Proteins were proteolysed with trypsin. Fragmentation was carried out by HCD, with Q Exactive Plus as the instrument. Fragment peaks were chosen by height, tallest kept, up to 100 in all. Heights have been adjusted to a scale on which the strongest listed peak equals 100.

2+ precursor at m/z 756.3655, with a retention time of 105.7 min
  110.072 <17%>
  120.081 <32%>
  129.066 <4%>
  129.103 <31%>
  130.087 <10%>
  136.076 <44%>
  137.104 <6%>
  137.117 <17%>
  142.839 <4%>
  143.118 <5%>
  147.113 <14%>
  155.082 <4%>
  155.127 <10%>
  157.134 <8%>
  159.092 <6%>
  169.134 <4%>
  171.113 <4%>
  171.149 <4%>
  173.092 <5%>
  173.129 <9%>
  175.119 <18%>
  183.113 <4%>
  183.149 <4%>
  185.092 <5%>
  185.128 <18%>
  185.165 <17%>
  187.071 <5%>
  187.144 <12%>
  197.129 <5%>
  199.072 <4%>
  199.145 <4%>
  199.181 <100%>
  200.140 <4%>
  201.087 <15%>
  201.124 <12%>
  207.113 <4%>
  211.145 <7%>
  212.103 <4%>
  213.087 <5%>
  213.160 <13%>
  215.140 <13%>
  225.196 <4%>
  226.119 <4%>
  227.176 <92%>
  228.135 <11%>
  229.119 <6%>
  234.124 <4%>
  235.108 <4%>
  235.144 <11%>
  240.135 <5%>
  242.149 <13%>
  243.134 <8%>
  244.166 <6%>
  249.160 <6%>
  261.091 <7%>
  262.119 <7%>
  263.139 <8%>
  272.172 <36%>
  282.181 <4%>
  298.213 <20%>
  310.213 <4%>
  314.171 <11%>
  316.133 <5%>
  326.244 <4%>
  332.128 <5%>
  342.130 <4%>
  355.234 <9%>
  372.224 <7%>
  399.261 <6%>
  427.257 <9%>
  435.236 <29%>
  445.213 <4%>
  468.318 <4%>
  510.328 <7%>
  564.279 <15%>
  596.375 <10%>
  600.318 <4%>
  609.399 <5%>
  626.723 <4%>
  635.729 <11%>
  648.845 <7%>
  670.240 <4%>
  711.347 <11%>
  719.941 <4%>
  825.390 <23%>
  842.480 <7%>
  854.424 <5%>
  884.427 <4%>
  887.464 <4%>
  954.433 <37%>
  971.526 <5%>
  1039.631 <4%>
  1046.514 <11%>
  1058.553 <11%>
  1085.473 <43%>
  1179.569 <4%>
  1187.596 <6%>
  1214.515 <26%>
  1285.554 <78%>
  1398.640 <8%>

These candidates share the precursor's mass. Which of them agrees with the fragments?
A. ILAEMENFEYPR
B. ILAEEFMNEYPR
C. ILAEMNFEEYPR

ILAEMENFEYPR (A).

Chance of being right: 0.99
Annotated peaks:
- 120.081: Imm-F
- 136.076: Imm-Y
- 157.134: int LA-CO
- 173.092: int AE-CO
- 175.119: y1
- 185.128: int LA
- 199.181: a2
- 201.087: int AE
- 227.176: b2
- 234.124: int NF-CO
- 261.091: int EM
- 262.119: int NF
- 272.172: y2
- 298.213: b3
- 314.171: int LAE
- 332.128: int AEM
- 399.261: a4
- 427.257: b4
- 435.236: y3
- 445.213: int LAEM
- 564.279: y4
- 711.347: y5
- 825.390: y6
- 954.433: y7
- 1085.473: y8
- 1214.515: y9
- 1285.554: y10
- 1398.640: y11